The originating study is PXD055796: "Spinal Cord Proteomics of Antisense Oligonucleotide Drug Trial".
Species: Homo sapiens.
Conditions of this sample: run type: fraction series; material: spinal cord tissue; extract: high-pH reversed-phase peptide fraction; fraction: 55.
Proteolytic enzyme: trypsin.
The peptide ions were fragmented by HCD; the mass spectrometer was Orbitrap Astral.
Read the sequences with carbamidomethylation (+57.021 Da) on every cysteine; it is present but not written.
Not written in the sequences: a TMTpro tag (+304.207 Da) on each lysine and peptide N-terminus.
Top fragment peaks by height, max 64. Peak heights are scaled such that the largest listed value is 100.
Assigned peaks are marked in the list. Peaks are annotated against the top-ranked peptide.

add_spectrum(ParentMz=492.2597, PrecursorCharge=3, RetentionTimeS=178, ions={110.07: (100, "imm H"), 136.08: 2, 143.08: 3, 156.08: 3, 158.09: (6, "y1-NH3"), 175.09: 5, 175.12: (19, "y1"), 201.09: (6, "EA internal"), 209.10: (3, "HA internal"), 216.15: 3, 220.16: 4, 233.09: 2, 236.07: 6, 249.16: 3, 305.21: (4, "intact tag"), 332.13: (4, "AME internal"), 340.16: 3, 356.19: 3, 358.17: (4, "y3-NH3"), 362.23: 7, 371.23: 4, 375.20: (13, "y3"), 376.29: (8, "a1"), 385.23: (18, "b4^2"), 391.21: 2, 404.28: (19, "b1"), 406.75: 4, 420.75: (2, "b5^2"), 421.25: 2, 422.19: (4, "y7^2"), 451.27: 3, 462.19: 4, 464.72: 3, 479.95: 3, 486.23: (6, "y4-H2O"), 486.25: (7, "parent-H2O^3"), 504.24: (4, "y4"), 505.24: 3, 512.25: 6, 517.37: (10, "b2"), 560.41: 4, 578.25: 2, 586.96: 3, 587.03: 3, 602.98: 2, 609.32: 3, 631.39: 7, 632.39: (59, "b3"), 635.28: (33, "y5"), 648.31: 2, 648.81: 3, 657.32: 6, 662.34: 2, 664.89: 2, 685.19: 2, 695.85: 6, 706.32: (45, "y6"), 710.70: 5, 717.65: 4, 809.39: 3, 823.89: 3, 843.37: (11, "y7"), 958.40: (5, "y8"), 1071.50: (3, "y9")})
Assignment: VLDHAMEAER
Est. probability: 99%
Mods: only the fixed ones; Stretches of unproven order: A8-E9